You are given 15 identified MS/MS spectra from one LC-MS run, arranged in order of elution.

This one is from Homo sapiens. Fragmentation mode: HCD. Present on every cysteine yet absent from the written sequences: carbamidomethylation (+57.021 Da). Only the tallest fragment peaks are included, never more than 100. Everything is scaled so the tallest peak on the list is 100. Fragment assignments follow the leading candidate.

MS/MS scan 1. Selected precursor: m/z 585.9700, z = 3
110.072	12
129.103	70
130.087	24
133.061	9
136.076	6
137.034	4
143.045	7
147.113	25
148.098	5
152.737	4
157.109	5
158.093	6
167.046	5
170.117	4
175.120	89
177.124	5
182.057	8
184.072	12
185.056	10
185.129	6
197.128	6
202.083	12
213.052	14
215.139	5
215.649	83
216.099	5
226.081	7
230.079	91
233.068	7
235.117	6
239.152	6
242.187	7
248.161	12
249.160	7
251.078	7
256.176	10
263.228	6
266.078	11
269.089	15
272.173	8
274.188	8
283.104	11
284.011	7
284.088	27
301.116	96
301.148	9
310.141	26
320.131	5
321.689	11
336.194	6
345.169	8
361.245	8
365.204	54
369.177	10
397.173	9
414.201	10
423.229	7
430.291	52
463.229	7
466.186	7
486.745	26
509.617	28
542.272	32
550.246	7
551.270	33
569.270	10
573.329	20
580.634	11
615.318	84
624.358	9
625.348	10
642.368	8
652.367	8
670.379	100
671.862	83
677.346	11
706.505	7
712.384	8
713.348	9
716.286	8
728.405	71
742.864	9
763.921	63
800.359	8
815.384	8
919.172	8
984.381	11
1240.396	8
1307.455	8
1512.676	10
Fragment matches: y1+ = 175.120, y3+ = 430.291, y3++ = 215.649, y5+ = 642.368, y5++ = 321.689, y6++ = 365.204, y8++ = 486.745, y9++ = 551.270, y10++ = 615.318, y11++ = 671.862, y12++ = 728.405, y13++ = 763.921, y13+++ = 509.617, b2+ = 230.079, b3+ = 301.116, b4+ = 414.201, b13++ = 713.348, y1-H2O+ = 157.109, y1-NH3+ = 158.093, y5-H2O+ = 624.358, y5-NH3+ = 625.348, y6-NH3+ = 712.384, y9-H2O++ = 542.272, b2-NH3+ = 213.052, b3-H2O+ = 283.104, b3-NH3+ = 284.088, b4-NH3+ = 397.173, a2+ = 202.083, int. AL = 185.129, int. LK = 242.187, int. VR = 256.176
Suggested sequence: NDALLKENESPDVRR [highly likely]
Chemical formula: C72H122N24O27; Source protein: THO complex subunit 1 (THOC1, Q96FV9)

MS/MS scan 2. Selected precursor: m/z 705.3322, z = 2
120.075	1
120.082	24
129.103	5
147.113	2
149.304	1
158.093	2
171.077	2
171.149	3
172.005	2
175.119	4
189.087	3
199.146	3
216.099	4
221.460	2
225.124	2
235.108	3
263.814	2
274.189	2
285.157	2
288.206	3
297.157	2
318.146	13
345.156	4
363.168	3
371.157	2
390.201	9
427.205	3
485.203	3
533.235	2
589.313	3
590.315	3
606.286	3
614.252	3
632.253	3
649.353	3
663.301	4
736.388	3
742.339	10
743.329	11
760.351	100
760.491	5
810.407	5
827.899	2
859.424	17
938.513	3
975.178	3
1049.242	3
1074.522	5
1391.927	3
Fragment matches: y1+ = 147.113, y3+ = 390.201, y5+ = 606.286, y6+ = 663.301, y7+ = 760.351, y8+ = 859.424, y10+ = 1074.522, b2+ = 189.087, y1-H2O+ = 129.103, y7-H2O+ = 742.339, y7-NH3+ = 743.329, b2-H2O+ = 171.077, b3-H2O+ = 318.146, b5-H2O+ = 533.235, int. SQ = 216.099, int. FS = 235.108, int. FSQ-H2O = 345.156, int. FSQ = 363.168, int. PGSE = 371.157, int. PGSEN = 485.203, immonium F = 120.082
Suggested sequence: STFSQVPGSENEK [almost certain]
Chemical formula: C59H92N16O24; Source protein: THO complex subunit 1 (THOC1, Q96FV9)

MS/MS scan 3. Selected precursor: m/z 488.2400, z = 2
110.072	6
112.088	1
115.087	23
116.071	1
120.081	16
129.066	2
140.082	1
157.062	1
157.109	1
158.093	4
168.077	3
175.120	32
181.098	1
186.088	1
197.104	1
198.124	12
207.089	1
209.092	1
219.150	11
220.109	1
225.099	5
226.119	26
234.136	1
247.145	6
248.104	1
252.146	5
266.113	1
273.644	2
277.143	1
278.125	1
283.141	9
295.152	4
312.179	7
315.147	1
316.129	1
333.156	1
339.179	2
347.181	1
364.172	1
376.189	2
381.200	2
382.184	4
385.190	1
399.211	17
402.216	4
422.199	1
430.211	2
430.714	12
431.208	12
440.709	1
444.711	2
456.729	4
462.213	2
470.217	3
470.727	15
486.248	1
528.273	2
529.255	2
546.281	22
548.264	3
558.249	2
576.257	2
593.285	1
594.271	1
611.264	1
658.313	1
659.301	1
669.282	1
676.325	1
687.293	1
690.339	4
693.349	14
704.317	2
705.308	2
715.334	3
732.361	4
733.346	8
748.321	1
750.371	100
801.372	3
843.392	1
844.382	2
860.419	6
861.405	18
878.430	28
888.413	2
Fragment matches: y1+ = 175.120, y2+ = 312.179, y3+ = 399.211, y4+ = 546.281, y4++ = 273.644, y5+ = 693.349, y5++ = 347.181, y6+ = 750.371, y7+ = 878.430, b2+ = 226.119, b3+ = 283.141, b4+ = 430.211, b7+ = 801.372, y1-H2O+ = 157.109, y1-NH3+ = 158.093, y2-NH3+ = 295.152, y3-H2O+ = 381.200, y3-NH3+ = 382.184, y4-H2O+ = 528.273, y4-NH3+ = 529.255, y5-NH3+ = 676.325, y6-H2O+ = 732.361, y6-NH3+ = 733.346, y7-H2O+ = 860.419, y7-NH3+ = 861.405, y7-H2O++ = 430.714, y7-NH3++ = 431.208, b2-NH3+ = 209.092, b3-NH3+ = 266.113, a2+ = 198.124, a4+ = 402.216, int. QG = 186.088, int. SH-CO = 197.104, int. SH-H2O = 207.089, int. SH = 225.099, int. QGF = 333.156, immonium H = 110.072, immonium R-NH3 = 112.088, immonium F = 120.081
Suggested sequence: PQGFFSHR [highly likely]
Chemical formula: C45H62N14O11; Source protein: THO complex subunit 5 (THOC5, Q13769)

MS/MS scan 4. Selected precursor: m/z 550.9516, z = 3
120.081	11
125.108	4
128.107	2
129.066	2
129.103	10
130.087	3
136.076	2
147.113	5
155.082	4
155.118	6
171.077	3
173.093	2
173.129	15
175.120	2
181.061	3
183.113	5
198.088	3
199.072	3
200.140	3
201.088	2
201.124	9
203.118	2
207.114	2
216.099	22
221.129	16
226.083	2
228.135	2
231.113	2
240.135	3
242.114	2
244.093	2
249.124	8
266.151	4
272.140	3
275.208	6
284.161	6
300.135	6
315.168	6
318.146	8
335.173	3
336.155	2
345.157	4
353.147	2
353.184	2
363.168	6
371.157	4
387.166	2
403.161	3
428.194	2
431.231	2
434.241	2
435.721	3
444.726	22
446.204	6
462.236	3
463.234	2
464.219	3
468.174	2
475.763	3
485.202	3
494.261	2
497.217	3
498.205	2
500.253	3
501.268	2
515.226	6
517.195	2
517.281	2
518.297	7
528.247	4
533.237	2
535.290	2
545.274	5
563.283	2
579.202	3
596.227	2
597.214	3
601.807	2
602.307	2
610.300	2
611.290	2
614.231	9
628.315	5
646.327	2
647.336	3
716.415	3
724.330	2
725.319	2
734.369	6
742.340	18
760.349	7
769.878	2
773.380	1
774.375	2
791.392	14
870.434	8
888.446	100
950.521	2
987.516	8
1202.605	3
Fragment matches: y1+ = 147.113, y2+ = 275.208, y4+ = 518.297, y5+ = 647.336, y6+ = 734.369, y7+ = 791.392, y8+ = 888.446, y8++ = 444.726, y9+ = 987.516, y9++ = 494.261, y11+ = 1202.605, y11++ = 601.807, b2+ = 201.124, y1-H2O+ = 129.103, y1-NH3+ = 130.087, y4-NH3+ = 501.268, y5-H2O++ = 315.168, y7-H2O+ = 773.380, y8-H2O+ = 870.434, y8-H2O++ = 435.721, b2-H2O+ = 183.113, b3-H2O+ = 284.161, b4-H2O+ = 431.231, b6-H2O+ = 646.327, a2+ = 173.129, precursor-NH3+++ = 545.274, int. PG = 155.082, int. SQ-H2O = 198.088, int. QV-CO = 200.140, int. SQ = 216.099, int. TF-CO = 221.129, int. EN-H2O = 226.083, int. QV = 228.135, int. TF-H2O = 231.113, int. PGS = 242.114, int. EN = 244.093, int. TF = 249.124, int. STF-H2O = 318.146, int. STF = 336.155, int. FSQ-H2O = 345.157, int. FSQ = 363.168, int. PGSE = 371.157, int. FSQV = 462.236, int. TFSQ = 464.219, int. PGSEN = 485.202, immonium F = 120.081, y11++ iso1 = 602.307
Suggested sequence: LSTFSQVPGSENEKK [almost certain]
Chemical formula: C71H115N19O26; Source protein: THO complex subunit 1 (THOC1, Q96FV9)

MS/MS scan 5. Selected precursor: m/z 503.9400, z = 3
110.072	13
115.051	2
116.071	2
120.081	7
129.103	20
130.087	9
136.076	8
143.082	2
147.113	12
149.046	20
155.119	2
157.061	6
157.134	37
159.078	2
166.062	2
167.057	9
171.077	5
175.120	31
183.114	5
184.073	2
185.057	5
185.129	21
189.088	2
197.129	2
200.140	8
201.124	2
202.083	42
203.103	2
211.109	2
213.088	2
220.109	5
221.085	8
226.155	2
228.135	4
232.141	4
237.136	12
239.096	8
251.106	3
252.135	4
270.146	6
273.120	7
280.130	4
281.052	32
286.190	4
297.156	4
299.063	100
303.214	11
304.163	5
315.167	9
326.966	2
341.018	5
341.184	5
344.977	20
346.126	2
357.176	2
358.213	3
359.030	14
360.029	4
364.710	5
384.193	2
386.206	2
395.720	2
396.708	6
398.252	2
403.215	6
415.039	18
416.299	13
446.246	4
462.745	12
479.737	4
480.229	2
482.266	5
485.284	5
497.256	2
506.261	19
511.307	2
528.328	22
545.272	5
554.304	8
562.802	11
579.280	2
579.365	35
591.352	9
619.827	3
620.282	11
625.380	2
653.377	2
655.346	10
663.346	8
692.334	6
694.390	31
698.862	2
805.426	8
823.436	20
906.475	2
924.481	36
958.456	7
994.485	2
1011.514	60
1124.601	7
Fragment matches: y1+ = 175.120, y2+ = 303.214, y3+ = 416.299, y4+ = 579.365, y5+ = 694.390, y6+ = 823.436, y7+ = 924.481, y7++ = 462.745, y8+ = 1011.514, y8++ = 506.261, y9+ = 1124.601, y9++ = 562.802, y10++ = 619.827, y11++ = 663.346, y12++ = 698.862, b2+ = 185.129, b4+ = 386.206, y2-NH3+ = 286.190, y3-NH3++ = 200.140, y6-H2O+ = 805.426, y6-H2O++ = 403.215, y7-H2O+ = 906.475, y8-NH3+ = 994.485, y8-H2O++ = 497.256, b5-NH3+ = 482.266, a2+ = 157.134, int. AS = 159.078, int. ST-H2O = 171.077, int. LS-H2O = 183.114, int. SN-H2O = 184.073, int. ST = 189.088, int. LS = 201.124, int. SN = 202.083, int. NL = 228.135, int. ASN = 273.120, int. SNL-H2O = 297.156, int. SNL = 315.167, int. TED = 346.126, immonium Y = 136.076
Suggested sequence: LASNLSTEDYIKR [highly likely]
Chemical formula: C65H108N18O23; Source protein: THO complex subunit 2 (THOC2, Q8NI27)

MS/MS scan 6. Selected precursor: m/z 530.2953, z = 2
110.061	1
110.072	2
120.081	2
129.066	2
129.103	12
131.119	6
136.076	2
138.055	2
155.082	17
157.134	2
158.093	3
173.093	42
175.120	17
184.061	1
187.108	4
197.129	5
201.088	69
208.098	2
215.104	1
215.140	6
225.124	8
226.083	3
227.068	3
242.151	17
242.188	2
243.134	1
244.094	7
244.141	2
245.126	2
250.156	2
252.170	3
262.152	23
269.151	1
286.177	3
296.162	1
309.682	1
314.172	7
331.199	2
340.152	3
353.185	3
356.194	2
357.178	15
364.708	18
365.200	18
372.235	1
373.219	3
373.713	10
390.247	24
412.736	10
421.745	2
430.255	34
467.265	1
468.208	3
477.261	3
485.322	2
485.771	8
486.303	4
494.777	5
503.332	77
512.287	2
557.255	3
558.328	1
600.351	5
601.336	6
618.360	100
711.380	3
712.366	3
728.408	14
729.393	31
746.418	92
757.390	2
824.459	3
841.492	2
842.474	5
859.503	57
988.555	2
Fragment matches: y1+ = 175.120, y2+ = 262.152, y3+ = 390.247, y4+ = 503.332, y4++ = 252.170, y5+ = 618.360, y5++ = 309.682, y6+ = 746.418, y6++ = 373.713, y7+ = 859.503, y7++ = 430.255, y8+ = 988.555, y8++ = 494.777, b2+ = 201.088, b3+ = 314.172, b5+ = 557.255, y1-NH3+ = 158.093, y2-H2O+ = 244.141, y2-NH3+ = 245.126, y3-H2O+ = 372.235, y3-NH3+ = 373.219, y4-H2O+ = 485.322, y4-NH3+ = 486.303, y5-H2O+ = 600.351, y5-NH3+ = 601.336, y6-H2O+ = 728.408, y6-NH3+ = 729.393, y6-H2O++ = 364.708, y6-NH3++ = 365.200, y7-H2O+ = 841.492, y7-NH3+ = 842.474, y7-NH3++ = 421.745, y8-H2O++ = 485.771, b3-H2O+ = 296.162, a2+ = 173.093, a3+ = 286.177, int. EI-CO = 215.140, int. EI-H2O = 225.124, int. IQ = 242.151, int. LK = 242.188, int. EI = 243.134, int. QD = 244.094, int. IQD = 357.178
Suggested sequence: AEIQDLKSR [almost certain]
Chemical formula: C44H78N14O16; Source protein: THO complex subunit 5 (THOC5, Q13769)

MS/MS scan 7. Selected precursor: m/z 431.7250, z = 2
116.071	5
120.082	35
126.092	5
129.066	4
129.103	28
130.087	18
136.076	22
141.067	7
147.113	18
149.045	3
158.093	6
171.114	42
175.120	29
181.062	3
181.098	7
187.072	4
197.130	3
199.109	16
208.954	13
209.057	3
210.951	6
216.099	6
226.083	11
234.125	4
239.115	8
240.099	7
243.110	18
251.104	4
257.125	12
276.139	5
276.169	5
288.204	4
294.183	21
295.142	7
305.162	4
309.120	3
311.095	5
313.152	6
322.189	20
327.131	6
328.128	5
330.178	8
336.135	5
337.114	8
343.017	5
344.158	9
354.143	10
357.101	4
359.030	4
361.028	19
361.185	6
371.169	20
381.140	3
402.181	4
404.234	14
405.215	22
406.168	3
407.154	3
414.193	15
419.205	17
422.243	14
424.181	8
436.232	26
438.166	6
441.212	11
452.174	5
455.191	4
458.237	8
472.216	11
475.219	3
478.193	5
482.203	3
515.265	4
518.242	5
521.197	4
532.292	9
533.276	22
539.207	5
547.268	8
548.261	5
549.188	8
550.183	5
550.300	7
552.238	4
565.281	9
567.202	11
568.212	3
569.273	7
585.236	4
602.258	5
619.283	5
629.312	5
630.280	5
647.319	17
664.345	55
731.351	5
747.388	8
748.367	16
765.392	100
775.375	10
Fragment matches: y1+ = 147.113, y2+ = 294.183, y3+ = 422.243, y4+ = 550.300, y5+ = 664.345, y6+ = 765.392, b2+ = 199.109, b3+ = 313.152, b4+ = 441.212, b5+ = 569.273, y1-H2O+ = 129.103, y1-NH3+ = 130.087, y3-H2O+ = 404.234, y3-NH3+ = 405.215, y4-H2O+ = 532.292, y4-NH3+ = 533.276, y5-NH3+ = 647.319, y6-H2O+ = 747.388, y6-NH3+ = 748.367, b2-H2O+ = 181.098, b3-H2O+ = 295.142, b4-NH3+ = 424.181, b5-NH3+ = 552.238, a2+ = 171.114, int. TN = 216.099, int. NQ = 243.110, int. QQ = 257.125, int. TNQ = 344.158, int. NQQ = 371.169, int. TNQQ = 472.216, int. NQQF = 518.242, immonium F = 120.082
Suggested sequence: PTNQQFK [almost certain]
Chemical formula: C38H59N11O12; Source protein: THO complex subunit 1 (THOC1, Q96FV9)

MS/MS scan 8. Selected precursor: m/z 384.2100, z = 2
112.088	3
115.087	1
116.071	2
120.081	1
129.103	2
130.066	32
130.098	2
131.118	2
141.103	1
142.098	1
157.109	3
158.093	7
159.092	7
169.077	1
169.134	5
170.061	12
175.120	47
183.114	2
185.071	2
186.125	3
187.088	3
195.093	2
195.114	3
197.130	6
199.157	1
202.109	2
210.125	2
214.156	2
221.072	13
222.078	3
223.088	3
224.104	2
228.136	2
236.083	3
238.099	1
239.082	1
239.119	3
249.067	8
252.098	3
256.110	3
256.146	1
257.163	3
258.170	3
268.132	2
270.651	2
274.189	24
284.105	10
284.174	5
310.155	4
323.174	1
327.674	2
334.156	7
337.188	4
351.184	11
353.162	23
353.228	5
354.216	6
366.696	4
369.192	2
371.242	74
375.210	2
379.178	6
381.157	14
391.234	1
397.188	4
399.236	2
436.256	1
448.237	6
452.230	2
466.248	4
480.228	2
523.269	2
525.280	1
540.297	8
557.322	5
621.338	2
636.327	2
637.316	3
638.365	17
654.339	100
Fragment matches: y1+ = 175.120, y2+ = 274.189, y3+ = 371.242, y4+ = 557.322, b3+ = 397.188, y1-H2O+ = 157.109, y1-NH3+ = 158.093, y2-NH3+ = 257.163, y3-H2O+ = 353.228, y3-NH3+ = 354.216, y4-NH3+ = 540.297, y4-NH3++ = 270.651, b3-H2O+ = 379.178, a2+ = 183.114, a3+ = 369.192, precursor-H2O++ = 375.210, immonium R-NH3 = 112.088, immonium W = 159.092
Suggested sequence: (ac)-APWPVR [highly likely]
Chemical formula: C37H54N10O8

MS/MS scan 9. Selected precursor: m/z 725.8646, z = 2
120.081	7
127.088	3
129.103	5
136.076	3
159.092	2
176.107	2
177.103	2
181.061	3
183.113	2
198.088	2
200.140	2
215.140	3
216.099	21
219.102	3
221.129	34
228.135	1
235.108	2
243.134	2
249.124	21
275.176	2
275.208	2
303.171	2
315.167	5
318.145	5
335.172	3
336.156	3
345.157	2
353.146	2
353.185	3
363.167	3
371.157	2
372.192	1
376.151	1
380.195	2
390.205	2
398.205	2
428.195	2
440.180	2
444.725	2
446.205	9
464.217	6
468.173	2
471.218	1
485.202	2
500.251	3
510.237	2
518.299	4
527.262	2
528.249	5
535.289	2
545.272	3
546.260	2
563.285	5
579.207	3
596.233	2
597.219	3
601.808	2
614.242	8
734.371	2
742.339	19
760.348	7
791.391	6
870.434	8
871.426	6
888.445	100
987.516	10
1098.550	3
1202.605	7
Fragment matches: y2+ = 275.208, y4+ = 518.299, y6+ = 734.371, y7+ = 791.391, y8+ = 888.445, y8++ = 444.725, y9+ = 987.516, y11+ = 1202.605, y11++ = 601.808, b2+ = 249.124, b3+ = 336.156, b4+ = 464.217, b5+ = 563.285, y1-H2O+ = 129.103, y8-H2O+ = 870.434, y8-NH3+ = 871.426, y10-NH3+ = 1098.550, b3-H2O+ = 318.145, b4-H2O+ = 446.205, b5-H2O+ = 545.272, b5-NH3+ = 546.260, a2+ = 221.129, a5+ = 535.289, int. SQ-H2O = 198.088, int. QV-CO = 200.140, int. SQ = 216.099, int. QV = 228.135, int. FS = 235.108, int. SQV = 315.167, int. FSQ-H2O = 345.157, int. FSQ = 363.167, int. PGSE = 371.157, int. NEK = 372.192, int. PGSEN = 485.202, int. PGSENE = 614.242, immonium F = 120.081
Suggested sequence: TFSQVPGSENEKK [almost certain]
Chemical formula: C62H99N17O23; Source protein: THO complex subunit 1 (THOC1, Q96FV9)

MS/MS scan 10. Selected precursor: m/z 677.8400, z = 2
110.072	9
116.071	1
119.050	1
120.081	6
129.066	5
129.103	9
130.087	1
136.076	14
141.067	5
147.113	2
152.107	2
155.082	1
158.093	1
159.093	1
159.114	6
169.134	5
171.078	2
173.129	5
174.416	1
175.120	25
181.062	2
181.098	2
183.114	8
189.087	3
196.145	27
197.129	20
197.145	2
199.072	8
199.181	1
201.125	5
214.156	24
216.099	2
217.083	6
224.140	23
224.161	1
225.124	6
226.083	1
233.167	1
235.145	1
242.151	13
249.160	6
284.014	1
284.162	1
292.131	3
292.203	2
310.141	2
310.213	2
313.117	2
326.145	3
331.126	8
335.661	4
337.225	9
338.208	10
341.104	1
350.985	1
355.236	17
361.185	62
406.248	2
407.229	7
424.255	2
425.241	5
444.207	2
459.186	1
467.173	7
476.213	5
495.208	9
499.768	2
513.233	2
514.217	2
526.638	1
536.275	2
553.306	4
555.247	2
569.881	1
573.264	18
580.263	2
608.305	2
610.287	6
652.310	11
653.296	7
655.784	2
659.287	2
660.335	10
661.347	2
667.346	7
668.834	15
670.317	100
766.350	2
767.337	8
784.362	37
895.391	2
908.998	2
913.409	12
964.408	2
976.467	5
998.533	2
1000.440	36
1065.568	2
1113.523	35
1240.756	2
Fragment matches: y1+ = 175.120, y3+ = 361.185, y4+ = 476.213, y5+ = 573.264, y6+ = 670.317, y6++ = 335.661, y7+ = 784.362, y8+ = 913.409, y9+ = 1000.440, y10+ = 1113.523, b2+ = 242.151, b3+ = 355.236, y1-NH3+ = 158.093, y4-NH3+ = 459.186, y6-H2O+ = 652.310, y6-NH3+ = 653.296, y7-H2O+ = 766.350, y7-NH3+ = 767.337, y8-H2O+ = 895.391, b2-H2O+ = 224.140, b2-NH3+ = 225.124, b3-H2O+ = 337.225, b3-NH3+ = 338.208, b4-H2O+ = 424.255, b4-NH3+ = 425.241, b5-H2O+ = 553.306, b6-H2O+ = 667.346, a2+ = 214.156, precursor-H2O++ = 668.834, int. LS-CO = 173.129, int. LS-H2O = 183.114, int. SE-CO = 189.087, int. SE-H2O = 199.072, int. LS = 201.125, int. SE = 217.083, int. PPD = 310.141, int. SEN-H2O = 313.117, int. SEN = 331.126
Suggested sequence: QLLSENPPDGER [highly likely]
Chemical formula: C56H91N17O22; Source protein: THO complex subunit 1 (THOC1, Q96FV9)

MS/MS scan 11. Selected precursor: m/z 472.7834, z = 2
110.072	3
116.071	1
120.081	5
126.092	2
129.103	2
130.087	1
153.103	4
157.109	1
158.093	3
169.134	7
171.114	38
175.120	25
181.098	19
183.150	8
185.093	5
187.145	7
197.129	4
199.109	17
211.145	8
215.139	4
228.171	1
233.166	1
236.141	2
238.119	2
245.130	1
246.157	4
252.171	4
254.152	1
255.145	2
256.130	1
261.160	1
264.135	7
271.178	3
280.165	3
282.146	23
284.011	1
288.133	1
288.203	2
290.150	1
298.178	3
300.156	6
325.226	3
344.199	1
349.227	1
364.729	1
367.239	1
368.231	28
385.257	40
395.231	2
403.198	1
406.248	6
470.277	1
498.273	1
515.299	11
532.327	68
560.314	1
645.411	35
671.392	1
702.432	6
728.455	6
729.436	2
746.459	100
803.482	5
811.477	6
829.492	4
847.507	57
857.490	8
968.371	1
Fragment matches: y1+ = 175.120, y2+ = 288.203, y3+ = 385.257, y4+ = 532.327, y5+ = 645.411, y6+ = 746.459, y7+ = 847.507, b2+ = 199.109, b3+ = 300.156, b5+ = 560.314, y1-H2O+ = 157.109, y1-NH3+ = 158.093, y2-NH3+ = 271.178, y3-NH3+ = 368.231, y4-NH3+ = 515.299, y6-H2O+ = 728.455, y6-NH3+ = 729.436, y6-H2O++ = 364.729, y7-H2O+ = 829.492, b2-H2O+ = 181.098, b3-H2O+ = 282.146, b4-H2O+ = 395.231, a2+ = 171.114, int. PI-CO = 183.150, int. TI-CO = 187.145, int. TI-H2O = 197.129, int. PI = 211.145, int. TI = 215.139, int. IF-CO = 233.166, int. FP = 245.130, int. IF = 261.160, immonium F = 120.081
Suggested sequence: PTTIFPIR [almost certain]
Chemical formula: C45H73N11O11; Source protein: THO complex subunit 6 (THOC6, Q86W42)

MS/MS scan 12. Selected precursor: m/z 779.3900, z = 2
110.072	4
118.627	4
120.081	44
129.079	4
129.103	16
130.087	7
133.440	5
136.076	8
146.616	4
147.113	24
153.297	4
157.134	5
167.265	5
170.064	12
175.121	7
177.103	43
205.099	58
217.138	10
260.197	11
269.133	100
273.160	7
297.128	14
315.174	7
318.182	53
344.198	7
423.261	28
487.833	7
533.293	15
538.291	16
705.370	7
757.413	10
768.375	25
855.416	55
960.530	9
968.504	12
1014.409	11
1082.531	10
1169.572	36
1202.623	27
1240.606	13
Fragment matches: y1+ = 147.113, y2+ = 260.197, y3+ = 423.261, y4+ = 538.291, y6+ = 768.375, y7+ = 855.416, y8+ = 968.504, y9+ = 1082.531, y10+ = 1169.572, y11+ = 1240.606, b2+ = 205.099, b3+ = 318.182, y1-H2O+ = 129.103, y1-NH3+ = 130.087, a2+ = 177.103, immonium F = 120.081, immonium Y = 136.076
Suggested sequence: GFLASNLSTEDYIK [highly likely]
Chemical formula: C70H108N16O24; Source protein: THO complex subunit 2 (THOC2, Q8NI27)

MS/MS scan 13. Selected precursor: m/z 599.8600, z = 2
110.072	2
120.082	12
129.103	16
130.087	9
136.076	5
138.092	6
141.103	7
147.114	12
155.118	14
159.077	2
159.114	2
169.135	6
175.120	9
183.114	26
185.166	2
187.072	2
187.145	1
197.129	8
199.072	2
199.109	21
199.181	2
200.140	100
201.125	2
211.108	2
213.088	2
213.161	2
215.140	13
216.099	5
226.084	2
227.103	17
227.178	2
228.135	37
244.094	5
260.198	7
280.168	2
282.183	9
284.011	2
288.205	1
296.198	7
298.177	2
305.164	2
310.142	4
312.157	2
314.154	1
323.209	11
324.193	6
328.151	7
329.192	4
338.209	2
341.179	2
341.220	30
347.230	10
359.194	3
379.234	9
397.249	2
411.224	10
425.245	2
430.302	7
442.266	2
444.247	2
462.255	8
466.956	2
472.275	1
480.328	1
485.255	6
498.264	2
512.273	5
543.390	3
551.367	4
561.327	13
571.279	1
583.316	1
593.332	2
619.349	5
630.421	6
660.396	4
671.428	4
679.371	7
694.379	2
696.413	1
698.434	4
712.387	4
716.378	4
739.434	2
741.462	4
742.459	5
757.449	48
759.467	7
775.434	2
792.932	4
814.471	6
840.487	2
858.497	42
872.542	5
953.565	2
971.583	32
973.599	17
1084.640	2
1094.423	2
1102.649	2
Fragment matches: y1+ = 147.114, y2+ = 260.198, y3+ = 347.230, y4+ = 462.255, y5+ = 561.327, y6+ = 660.396, y7+ = 757.449, y8+ = 858.497, y9+ = 971.583, b2+ = 228.135, b3+ = 341.220, b4+ = 442.266, y1-H2O+ = 129.103, y1-NH3+ = 130.087, y4-H2O+ = 444.247, y7-H2O+ = 739.434, y8-H2O+ = 840.487, y9-H2O+ = 953.565, b2-NH3+ = 211.108, b3-H2O+ = 323.209, b3-NH3+ = 324.193, b4-NH3+ = 425.245, a2+ = 200.140, int. PV-CO = 169.135, int. SL-H2O = 183.114, int. IT-CO = 187.145, int. PV = 197.129, int. TP = 199.109, int. LI-CO = 199.181, int. SL = 201.125, int. IT = 215.140, int. LI = 227.178, int. TPV-H2O = 280.168, int. PVV = 296.198, int. TPV = 298.177, int. TPVV = 397.249, int. PVVD = 411.224
Suggested sequence: NLITPVVDSLK [almost certain]
Chemical formula: C54H95N13O17; Source protein: THO complex subunit 2 (THOC2, Q8NI27)
Likely interfering peptide: PETLESLGLIK, 2+, precursor 600.35. Ions: b2+ = 227.103, b3+ = 328.151, y4+ = 430.302, y5+ = 543.390, y6+ = 630.421, y7+ = 759.467, y9+ = 973.599

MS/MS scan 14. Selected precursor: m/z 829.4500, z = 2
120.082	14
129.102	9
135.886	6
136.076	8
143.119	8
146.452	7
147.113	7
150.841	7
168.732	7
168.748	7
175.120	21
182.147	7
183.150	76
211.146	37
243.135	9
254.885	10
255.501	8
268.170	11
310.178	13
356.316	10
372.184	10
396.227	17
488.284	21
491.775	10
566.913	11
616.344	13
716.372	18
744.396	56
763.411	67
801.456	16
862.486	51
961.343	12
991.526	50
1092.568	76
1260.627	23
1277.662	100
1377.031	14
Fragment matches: y1+ = 175.120, y4+ = 488.284, y5+ = 616.344, y6+ = 763.411, y7+ = 862.486, y8+ = 991.526, y9+ = 1092.568, y11+ = 1277.662, y13++ = 744.396, b3+ = 268.170, y11-NH3+ = 1260.627, a2+ = 143.119, int. PL-CO = 183.150, int. PL = 211.146, int. LQ(deam) = 243.135, int. PLGQ = 396.227, immonium F = 120.082
Suggested sequence: AVPLGQTEVFQALQ(deam)R [highly likely]
Chemical formula: C74H120N20O23; Source protein: THO complex subunit 6 (THOC6, Q86W42)

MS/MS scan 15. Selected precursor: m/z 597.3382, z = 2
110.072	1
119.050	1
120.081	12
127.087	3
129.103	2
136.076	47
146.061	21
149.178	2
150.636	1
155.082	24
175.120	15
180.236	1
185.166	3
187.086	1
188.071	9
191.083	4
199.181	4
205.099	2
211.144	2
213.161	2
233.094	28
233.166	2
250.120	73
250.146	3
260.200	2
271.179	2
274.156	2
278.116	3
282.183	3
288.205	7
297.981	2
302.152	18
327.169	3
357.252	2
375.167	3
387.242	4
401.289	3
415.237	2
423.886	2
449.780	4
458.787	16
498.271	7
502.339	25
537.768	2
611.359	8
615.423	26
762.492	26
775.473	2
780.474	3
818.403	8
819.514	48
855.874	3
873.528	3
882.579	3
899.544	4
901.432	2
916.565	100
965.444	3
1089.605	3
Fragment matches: y1+ = 175.120, y2+ = 288.205, y3+ = 401.289, y4+ = 502.339, y5+ = 615.423, y6+ = 762.492, y7+ = 819.514, y8+ = 916.565, y8++ = 458.787, b2+ = 278.116, b3+ = 375.167, y2-NH3+ = 271.179, y8-NH3+ = 899.544, y8-H2O++ = 449.780, a2+ = 250.120, int. PG-CO = 127.087, int. PG = 155.082, int. GF = 205.099, int. PGF = 302.152, int. PGFL = 415.237, immonium F = 120.081, immonium Y = 136.076
Suggested sequence: NYPGFLTILR [almost certain]
Chemical formula: C57H88N14O14; Source protein: THO complex subunit 2 (THOC2, Q8NI27)